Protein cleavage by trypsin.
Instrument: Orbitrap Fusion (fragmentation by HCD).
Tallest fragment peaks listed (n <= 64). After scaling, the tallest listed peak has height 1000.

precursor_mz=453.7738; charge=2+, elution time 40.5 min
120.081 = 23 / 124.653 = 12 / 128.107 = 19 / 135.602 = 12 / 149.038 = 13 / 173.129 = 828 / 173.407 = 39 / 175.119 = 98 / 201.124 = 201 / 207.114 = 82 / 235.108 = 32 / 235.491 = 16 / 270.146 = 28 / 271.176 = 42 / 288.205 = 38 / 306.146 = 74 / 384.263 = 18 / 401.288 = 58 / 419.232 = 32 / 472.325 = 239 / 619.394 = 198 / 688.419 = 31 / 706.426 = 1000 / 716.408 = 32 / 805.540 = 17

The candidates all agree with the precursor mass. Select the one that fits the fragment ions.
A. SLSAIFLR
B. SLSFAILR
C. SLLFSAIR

It is B, SLSFAILR.

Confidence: confident, 99%
Annotation: 706.426 y6, 173.129 a2, 472.325 y4, 201.124 b2, 619.394 y5, 175.119 y1, 207.114 internal SF-CO, 306.146 internal SFA, 401.288 y3, 271.176 y2-NH3, 288.205 y2, 235.108 internal SF, 419.232 internal LSFA, 688.419 y6-H2O, 270.146 b3-H2O, 120.081 imm F, 384.263 y3-NH3